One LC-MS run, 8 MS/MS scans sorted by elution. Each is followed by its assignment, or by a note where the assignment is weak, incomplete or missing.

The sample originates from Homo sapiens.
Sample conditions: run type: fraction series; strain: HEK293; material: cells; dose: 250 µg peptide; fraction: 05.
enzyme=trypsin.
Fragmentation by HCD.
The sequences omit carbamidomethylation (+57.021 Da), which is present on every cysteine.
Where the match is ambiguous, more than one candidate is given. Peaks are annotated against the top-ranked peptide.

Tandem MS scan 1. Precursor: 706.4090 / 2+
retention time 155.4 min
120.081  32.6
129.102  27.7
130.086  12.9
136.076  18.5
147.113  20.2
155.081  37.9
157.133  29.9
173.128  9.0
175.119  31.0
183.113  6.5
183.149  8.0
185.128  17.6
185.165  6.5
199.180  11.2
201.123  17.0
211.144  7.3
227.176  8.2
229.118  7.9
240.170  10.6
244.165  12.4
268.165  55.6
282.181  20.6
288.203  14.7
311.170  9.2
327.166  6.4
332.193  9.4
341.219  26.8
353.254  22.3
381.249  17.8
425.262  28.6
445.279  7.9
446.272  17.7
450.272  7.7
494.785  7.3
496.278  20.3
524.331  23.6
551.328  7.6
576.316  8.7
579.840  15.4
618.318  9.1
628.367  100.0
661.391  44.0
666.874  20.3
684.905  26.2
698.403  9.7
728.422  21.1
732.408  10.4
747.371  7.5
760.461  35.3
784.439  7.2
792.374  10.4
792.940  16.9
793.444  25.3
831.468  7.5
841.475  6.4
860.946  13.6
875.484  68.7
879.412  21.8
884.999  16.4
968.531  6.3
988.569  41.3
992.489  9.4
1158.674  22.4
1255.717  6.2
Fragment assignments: y1+ at 175.119; y2+ at 288.203; y3+ at 425.262; y4+ at 524.331; y5+ at 661.391; y6+ at 760.461; y7+ at 875.484; y8+ at 988.569; y8++ at 494.785; y9++ at 551.328; y10+ at 1158.674; y10++ at 579.840; y11+ at 1255.717; y11++ at 628.367; b3+ at 311.170; a1+ at 129.102; PGL internal at 268.165; PGLI internal at 381.249; PGLID internal at 496.278
Sequence: (carb)-LPGLIDVHVHLR, 99%
Chemical formula: C64H106N20O16
Theoretical neutral mass: 1410.8096 Da
Mass error: -4.3 ppm
Bond coverage: 11 of 11
Taxon: Homo sapiens
Order not fixed by the main ion series: none

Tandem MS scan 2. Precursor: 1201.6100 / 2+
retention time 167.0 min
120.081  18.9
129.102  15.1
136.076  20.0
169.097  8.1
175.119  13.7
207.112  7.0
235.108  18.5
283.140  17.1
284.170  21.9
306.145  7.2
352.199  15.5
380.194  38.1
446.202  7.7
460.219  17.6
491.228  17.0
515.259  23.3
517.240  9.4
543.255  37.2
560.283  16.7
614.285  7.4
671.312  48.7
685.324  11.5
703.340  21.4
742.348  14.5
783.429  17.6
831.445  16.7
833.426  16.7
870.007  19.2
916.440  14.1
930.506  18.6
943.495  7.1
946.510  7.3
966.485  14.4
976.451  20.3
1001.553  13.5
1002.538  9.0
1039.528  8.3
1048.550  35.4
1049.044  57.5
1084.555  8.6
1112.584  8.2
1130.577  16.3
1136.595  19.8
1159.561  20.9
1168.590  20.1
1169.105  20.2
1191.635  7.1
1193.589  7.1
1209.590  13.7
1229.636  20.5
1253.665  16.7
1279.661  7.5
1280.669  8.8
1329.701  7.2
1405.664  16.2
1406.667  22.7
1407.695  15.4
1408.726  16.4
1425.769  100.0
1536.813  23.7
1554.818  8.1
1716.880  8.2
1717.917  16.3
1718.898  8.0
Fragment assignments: y2+ at 284.170; y7+ at 783.429; y8+ at 930.506; y9+ at 1001.553; y10+ at 1130.577; y11+ at 1229.636; y13+ at 1425.769; y15+ at 1716.880; y20++ at 1048.550; b2+ at 235.108; b3+ at 306.145; b5+ at 460.219; b6+ at 517.240; b7+ at 614.285; b8+ at 685.324; b10+ at 976.451; y1-H2O+ at 129.102; y10-H2O+ at 1112.584; y13-NH3+ at 1408.726; y14-NH3+ at 1536.813; y20-H2O++ at 1039.528; a2+ at 207.112; APGG internal at 283.140; PGGPA internal at 380.194; PGGPAY internal at 543.255; F immonium at 120.081; Y immonium at 136.076; y20++ 13C at 1049.044
Sequence: AYAPGGPAYQPVVEAFGTDILHK as its M+1 isotope, 90%
Chemical formula: C112H165N27O32
Theoretical neutral mass: 2400.2114 Da
Bond coverage: 13 of 22
Taxon: Homo sapiens
Order not fixed by the main ion series: A1-Y2, P4-G5, Y9-Q10, P11-V12, G17-L21, H22-K23

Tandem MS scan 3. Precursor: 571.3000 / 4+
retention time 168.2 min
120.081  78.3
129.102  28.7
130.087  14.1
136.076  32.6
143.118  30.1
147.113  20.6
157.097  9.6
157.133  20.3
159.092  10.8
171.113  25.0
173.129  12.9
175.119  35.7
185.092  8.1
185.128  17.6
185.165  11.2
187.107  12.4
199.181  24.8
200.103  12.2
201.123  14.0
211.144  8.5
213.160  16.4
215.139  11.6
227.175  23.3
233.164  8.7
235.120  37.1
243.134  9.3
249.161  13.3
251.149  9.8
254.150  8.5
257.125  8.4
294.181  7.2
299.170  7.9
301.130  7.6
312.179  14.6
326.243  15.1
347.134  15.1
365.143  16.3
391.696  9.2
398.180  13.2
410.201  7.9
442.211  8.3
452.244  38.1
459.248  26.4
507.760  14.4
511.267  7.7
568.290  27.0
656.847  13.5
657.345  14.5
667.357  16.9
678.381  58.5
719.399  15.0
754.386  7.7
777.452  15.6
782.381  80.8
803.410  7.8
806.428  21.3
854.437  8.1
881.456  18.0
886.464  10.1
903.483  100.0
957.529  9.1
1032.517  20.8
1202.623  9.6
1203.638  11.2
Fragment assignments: y1+ at 175.119; y2+ at 312.179; y3+ at 459.248; y5+ at 719.399; y6+ at 806.428; y7+ at 903.483; y7++ at 452.244; y8+ at 1032.517; y10+ at 1202.623; y16++ at 886.464; b2+ at 235.120; b3+ at 398.180; b4+ at 511.267; b5+ at 568.290; b6+ at 667.357; b7+ at 782.381; b7++ at 391.696; b8+ at 881.456; y3-NH3+ at 442.211; y8-H2O++ at 507.760; y11-H2O++ at 656.847; y11-NH3++ at 657.345; a7+ at 754.386; GV-CO internal at 129.102; LG-CO internal at 143.118; GV internal at 157.097; LG internal at 171.113; PS internal at 185.092; AQ internal at 200.103; LE-CO internal at 215.139; LE internal at 243.134; AQG internal at 257.125; VAQ internal at 299.170; HY internal at 301.130; F immonium at 120.081; Y immonium at 136.076
Sequence: PHYLGVDVAQGLEPSFLFHR, 90%
Chemical formula: C107H156N28O28
Theoretical neutral mass: 2281.1644 Da
Mass error: +2.8 ppm
Bond coverage: 15 of 19
Taxon: Homo sapiens
Order not fixed by the main ion series: P1-H2, A9-Q10, G11-L12, F16-L17

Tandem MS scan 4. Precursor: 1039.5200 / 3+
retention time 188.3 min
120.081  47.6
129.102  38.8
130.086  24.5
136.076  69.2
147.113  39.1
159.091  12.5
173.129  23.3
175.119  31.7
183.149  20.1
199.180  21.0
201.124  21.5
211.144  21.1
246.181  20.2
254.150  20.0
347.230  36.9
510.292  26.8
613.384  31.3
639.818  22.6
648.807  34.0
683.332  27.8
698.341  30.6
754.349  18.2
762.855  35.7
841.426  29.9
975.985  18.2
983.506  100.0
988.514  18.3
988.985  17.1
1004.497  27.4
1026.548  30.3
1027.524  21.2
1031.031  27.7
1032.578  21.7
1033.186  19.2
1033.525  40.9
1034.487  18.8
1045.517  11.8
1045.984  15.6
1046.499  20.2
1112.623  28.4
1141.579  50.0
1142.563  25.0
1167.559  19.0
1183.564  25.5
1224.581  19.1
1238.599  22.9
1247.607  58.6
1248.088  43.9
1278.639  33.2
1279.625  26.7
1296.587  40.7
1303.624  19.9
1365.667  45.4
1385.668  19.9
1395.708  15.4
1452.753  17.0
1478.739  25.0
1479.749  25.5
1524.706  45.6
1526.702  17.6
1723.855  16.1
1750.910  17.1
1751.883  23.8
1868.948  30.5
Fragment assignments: y1+ at 147.113; y2+ at 246.181; y3+ at 347.230; y4+ at 510.292; y9+ at 1026.548; y10+ at 1141.579; y11+ at 1278.639; y11++ at 639.818; y12+ at 1365.667; y12++ at 683.332; y13+ at 1478.739; b8+ at 841.426; b9+ at 1004.497; b10+ at 1167.559; b11+ at 1296.587; b11++ at 648.807; b12++ at 698.341; b13+ at 1524.706; b13++ at 762.855; b15+ at 1750.910; b18++ at 1045.517; b23++ at 1303.624; y1-H2O+ at 129.102; y1-NH3+ at 130.086; b13-NH3++ at 754.349; parent-H2O+++ at 1033.186; parent-NH3+++ at 1033.525; SL-CO internal at 173.129; SL internal at 201.124; Y immonium at 136.076; W immonium at 159.091; y13+ 13C at 1479.749
Sequence: GRWPGSSLYYEVEILSHDSTSQLYTVK as its M+1 isotope, 90%
Chemical formula: C141H211N35O45
Theoretical neutral mass: 3114.5298 Da
Bond coverage: 15 of 26
Taxon: Homo sapiens
Order not fixed by the main ion series: G1-L8, S19-L23

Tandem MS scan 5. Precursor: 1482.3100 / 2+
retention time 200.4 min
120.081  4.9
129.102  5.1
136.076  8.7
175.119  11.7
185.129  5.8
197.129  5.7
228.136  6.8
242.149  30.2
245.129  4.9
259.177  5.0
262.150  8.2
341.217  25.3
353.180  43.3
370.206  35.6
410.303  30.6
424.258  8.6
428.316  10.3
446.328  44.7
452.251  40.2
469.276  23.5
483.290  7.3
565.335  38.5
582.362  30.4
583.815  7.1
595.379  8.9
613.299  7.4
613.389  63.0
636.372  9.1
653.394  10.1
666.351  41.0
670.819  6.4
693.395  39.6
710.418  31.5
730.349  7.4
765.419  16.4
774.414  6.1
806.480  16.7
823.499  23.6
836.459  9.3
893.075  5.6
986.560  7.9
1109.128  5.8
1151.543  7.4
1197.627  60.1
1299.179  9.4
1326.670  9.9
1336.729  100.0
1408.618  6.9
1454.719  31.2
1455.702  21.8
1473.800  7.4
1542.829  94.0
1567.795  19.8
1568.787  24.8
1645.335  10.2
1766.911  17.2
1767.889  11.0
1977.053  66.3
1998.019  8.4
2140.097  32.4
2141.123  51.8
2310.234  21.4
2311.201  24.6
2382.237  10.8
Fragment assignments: y1+ at 175.119; y2+ at 262.150; y6+ at 666.351; y7+ at 765.419; y8+ at 836.459; y11+ at 1197.627; y12+ at 1326.670; y13+ at 1454.719; y14+ at 1567.795; y16+ at 1766.911; y18+ at 1977.053; y19+ at 2140.097; y21+ at 2310.234; b2+ at 242.149; b3+ at 370.206; b4+ at 469.276; b5+ at 582.362; b6+ at 653.394; b7+ at 710.418; b8+ at 823.499; b9+ at 986.560; y2-NH3+ at 245.129; b3-NH3+ at 353.180; b4-NH3+ at 452.251; b5-NH3+ at 565.335; b6-NH3+ at 636.372; b7-NH3+ at 693.395; b8-NH3+ at 806.480; LA internal at 185.129; QV internal at 228.136; LQV internal at 341.217; Y immonium at 136.076; y14+ 13C at 1568.787
Sequence: QLQVLAGIYPIAQIQEPYTAVGYLASR as its M+1 isotope, 90%
Chemical formula: C137H216N34O39
Theoretical neutral mass: 2961.5964 Da
Bond coverage: 18 of 26
Taxon: Homo sapiens
Order not fixed by the main ion series: Q1-L2, P10-I11, A12-Q13, P17-T19, G22-A25

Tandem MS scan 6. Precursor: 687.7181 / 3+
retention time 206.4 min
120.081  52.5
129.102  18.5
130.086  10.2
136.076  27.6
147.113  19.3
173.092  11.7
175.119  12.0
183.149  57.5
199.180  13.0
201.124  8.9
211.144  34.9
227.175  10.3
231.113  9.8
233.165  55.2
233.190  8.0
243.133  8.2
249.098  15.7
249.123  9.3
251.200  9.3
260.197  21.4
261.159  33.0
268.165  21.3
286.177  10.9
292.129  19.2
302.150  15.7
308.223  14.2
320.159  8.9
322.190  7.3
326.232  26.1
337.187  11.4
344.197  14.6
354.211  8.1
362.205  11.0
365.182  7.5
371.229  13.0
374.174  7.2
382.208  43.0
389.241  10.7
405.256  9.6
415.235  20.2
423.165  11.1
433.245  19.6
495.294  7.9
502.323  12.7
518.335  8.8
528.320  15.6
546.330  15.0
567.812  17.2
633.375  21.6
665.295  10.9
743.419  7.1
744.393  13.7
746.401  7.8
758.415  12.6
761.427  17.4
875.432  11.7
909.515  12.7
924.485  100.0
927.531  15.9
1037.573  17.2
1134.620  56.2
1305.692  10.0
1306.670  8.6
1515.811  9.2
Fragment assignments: y1+ at 147.113; y2+ at 260.197; y3+ at 389.241; y4+ at 502.323; y6+ at 761.427; y7+ at 924.485; y8+ at 1037.573; y9+ at 1134.620; y9++ at 567.812; y11+ at 1305.692; y13+ at 1515.811; y13++ at 758.415; b2+ at 261.159; b3+ at 362.205; b4+ at 433.245; b5+ at 546.330; b9+ at 927.531; y1-H2O+ at 129.102; y1-NH3+ at 130.086; y3-H2O+ at 371.229; y6-H2O+ at 743.419; y6-NH3+ at 744.393; b3-H2O+ at 344.197; b4-H2O+ at 415.235; b5-H2O+ at 528.320; b9-H2O+ at 909.515; a2+ at 233.165; a5+ at 518.335; TA internal at 173.092; LP-CO internal at 183.149; LP internal at 211.144; FT-H2O internal at 231.113; LE internal at 243.133; FT internal at 249.123; PLG internal at 268.165; TAL internal at 286.177; YQ internal at 292.129; FTA-H2O internal at 302.150; FTA internal at 320.159; MLE internal at 374.174; PLGN internal at 382.208; F immonium at 120.081; Y immonium at 136.076
Sequence: IFTALPLGNPIYQMLELK, 99%
Chemical formula: C98H157N21O25S
Theoretical neutral mass: 2060.1380 Da
Mass error: -2.7 ppm
Bond coverage: 13 of 17
Taxon: Homo sapiens
Order not fixed by the main ion series: I1-F2, P6-L7, G8-N9, Q13-M14

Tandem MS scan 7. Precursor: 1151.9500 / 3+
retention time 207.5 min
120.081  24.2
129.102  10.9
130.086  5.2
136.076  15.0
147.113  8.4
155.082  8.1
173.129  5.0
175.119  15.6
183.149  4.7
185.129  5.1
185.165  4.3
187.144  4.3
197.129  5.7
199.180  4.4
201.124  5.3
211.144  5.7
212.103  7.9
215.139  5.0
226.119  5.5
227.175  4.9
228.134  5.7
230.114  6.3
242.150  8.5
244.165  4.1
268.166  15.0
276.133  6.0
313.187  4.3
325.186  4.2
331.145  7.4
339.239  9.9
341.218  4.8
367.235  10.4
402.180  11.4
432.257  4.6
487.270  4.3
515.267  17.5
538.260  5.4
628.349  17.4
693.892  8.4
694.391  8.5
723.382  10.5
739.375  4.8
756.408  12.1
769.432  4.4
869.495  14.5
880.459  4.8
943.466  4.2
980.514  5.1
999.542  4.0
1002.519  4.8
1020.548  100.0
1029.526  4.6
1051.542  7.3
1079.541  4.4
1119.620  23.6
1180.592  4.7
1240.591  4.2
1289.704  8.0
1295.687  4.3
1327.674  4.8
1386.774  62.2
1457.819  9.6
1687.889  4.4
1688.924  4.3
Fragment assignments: y1+ at 175.119; y4+ at 432.257; y7+ at 723.382; y10+ at 1020.548; y11+ at 1119.620; y13+ at 1289.704; y14+ at 1386.774; y14++ at 693.892; y15+ at 1457.819; y17+ at 1687.889; b3+ at 331.145; b4+ at 402.180; b5+ at 515.267; b6+ at 628.349; b7+ at 756.408; b8+ at 869.495; b7-NH3+ at 739.375; b9-NH3+ at 980.514; a5+ at 487.270; PG internal at 155.082; SL-CO internal at 173.129; AL internal at 185.129; TL-CO internal at 187.144; VP internal at 197.129; LL-CO internal at 199.180; SL internal at 201.124; QT-H2O internal at 212.103; TL internal at 215.139; APG internal at 226.119; LL internal at 227.175; QT internal at 230.114; LQ internal at 242.150; PGL internal at 268.166; QAL internal at 313.187; PGLV internal at 367.235; F immonium at 120.081; y14++ 13C at 694.391
Sequence: AMQALLQIQQGLQTLQTEAPGLVPSLGSFGISR as its M+1 isotope, 25%; alternatively AMQALLQIQ(deam)QGLQTLQTEAPGLVPSLGSFGISR, 15%; alternatively AMQALLQIQQGLQ(deam)TLQTEAPGLVPSLGSFGISR, 15%; alternatively AMQALLQIQQ(deam)GLQTLQTEAPGLVPSLGSFGISR, 15%; alternatively anything else, 30%

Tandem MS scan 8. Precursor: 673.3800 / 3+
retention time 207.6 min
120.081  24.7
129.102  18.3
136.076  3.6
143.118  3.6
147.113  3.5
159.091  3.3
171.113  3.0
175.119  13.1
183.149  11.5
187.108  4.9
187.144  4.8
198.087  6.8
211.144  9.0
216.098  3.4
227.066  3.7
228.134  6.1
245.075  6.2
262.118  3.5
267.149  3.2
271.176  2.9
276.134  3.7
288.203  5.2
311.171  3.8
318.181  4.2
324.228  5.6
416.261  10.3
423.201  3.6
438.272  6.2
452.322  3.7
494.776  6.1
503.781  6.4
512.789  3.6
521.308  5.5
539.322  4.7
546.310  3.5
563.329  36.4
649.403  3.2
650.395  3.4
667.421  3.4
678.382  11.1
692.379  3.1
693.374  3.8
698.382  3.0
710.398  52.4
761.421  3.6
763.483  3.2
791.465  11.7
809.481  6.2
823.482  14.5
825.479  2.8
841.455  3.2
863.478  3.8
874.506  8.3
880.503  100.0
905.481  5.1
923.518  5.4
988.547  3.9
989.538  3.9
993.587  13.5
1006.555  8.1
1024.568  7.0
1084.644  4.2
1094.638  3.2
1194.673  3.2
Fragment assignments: y1+ at 175.119; y2+ at 288.203; y3+ at 416.261; y4+ at 563.329; y5+ at 710.398; y6+ at 823.482; y7+ at 880.503; y8+ at 993.587; y9+ at 1094.638; b2+ at 245.075; b7+ at 809.481; b8+ at 923.518; b9+ at 1024.568; b9++ at 512.789; b11+ at 1194.673; y2-NH3+ at 271.176; y5-NH3+ at 693.374; y7-NH3+ at 863.478; b2-H2O+ at 227.066; b6-H2O+ at 678.382; b7-H2O+ at 791.465; b9-H2O+ at 1006.555; b9-H2O++ at 503.781; LG-CO internal at 143.118; LG internal at 171.113; PL-CO internal at 183.149; NT-H2O internal at 198.087; PL internal at 211.144; NT internal at 216.098; LN internal at 228.134; FQ internal at 276.134; GLF internal at 318.181; PLL internal at 324.228; FFQ internal at 423.201; PLLN internal at 438.272; LKPL internal at 452.322; PLLNT internal at 539.322; F immonium at 120.081
Sequence: EDLKPLLNTLGLFFQIR as its M+1 isotope, 90%
Chemical formula: C95H153N23O25
Theoretical neutral mass: 2016.1408 Da
Bond coverage: 11 of 16
Taxon: Homo sapiens
Order not fixed by the main ion series: E1-D2, L3-L7